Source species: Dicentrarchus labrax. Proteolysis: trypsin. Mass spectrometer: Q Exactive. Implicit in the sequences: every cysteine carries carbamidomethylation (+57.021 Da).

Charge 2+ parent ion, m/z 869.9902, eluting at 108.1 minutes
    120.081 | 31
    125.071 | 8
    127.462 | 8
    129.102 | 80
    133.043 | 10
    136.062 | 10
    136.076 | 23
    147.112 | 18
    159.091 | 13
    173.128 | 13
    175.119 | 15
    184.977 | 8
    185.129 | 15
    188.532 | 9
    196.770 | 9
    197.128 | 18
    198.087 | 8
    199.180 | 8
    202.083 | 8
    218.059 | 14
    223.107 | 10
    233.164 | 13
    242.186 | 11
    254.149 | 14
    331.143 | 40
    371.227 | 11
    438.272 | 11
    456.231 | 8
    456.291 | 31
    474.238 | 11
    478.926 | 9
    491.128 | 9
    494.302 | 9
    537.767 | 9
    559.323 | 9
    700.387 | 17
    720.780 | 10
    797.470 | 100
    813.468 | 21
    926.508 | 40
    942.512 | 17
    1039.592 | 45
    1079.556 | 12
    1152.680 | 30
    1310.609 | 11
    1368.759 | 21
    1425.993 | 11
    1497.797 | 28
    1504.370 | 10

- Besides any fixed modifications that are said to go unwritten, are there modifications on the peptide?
  No, none to report.

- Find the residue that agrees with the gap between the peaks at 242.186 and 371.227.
  Observed difference: 129.041. Matching residue: glutamate (E). Residue mass: 129.043.

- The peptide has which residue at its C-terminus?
  That is arginine (R).

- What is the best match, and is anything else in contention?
  LKESELLEPLMPAIR
Match probability: 0.98
Not ruled out: -

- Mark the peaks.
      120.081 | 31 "none"
    125.071 | 8 "none"
    127.462 | 8 "none"
    129.102 | 80 "none"
    133.043 | 10 "none"
    136.062 | 10 "none"
    136.076 | 23 "none"
    147.112 | 18 "none"
    159.091 | 13 "none"
    173.128 | 13 "none"
    175.119 | 15 "y1"
    184.977 | 8 "none"
    185.129 | 15 "internal-AI"
    188.532 | 9 "none"
    196.770 | 9 "none"
    197.128 | 18 "none"
    198.087 | 8 "none"
    199.180 | 8 "none"
    202.083 | 8 "none"
    218.059 | 14 "none"
    223.107 | 10 "none"
    233.164 | 13 "none"
    242.186 | 11 "b2"
    254.149 | 14 "none"
    331.143 | 40 "none"
    371.227 | 11 "b3"
    438.272 | 11 "none"
    456.231 | 8 "none"
    456.291 | 31 "y4"
    474.238 | 11 "none"
    478.926 | 9 "none"
    491.128 | 9 "none"
    494.302 | 9 "none"
    537.767 | 9 "none"
    559.323 | 9 "none"
    700.387 | 17 "b6"
    720.780 | 10 "none"
    797.470 | 100 "y7"
    813.468 | 21 "b7"
    926.508 | 40 "y8"
    942.512 | 17 "b8"
    1039.592 | 45 "y9"
    1079.556 | 12 "none"
    1152.680 | 30 "y10"
    1310.609 | 11 "none"
    1368.759 | 21 "y12"
    1425.993 | 11 "none"
    1497.797 | 28 "y13"
    1504.370 | 10 "none"

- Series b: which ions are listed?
  b2, b3, b6, b7 and b8.

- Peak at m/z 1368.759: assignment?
  The m/z 1368.759 peak is y12, meaning the last 12 residues (SELLEPLMPAIR), charge 1+.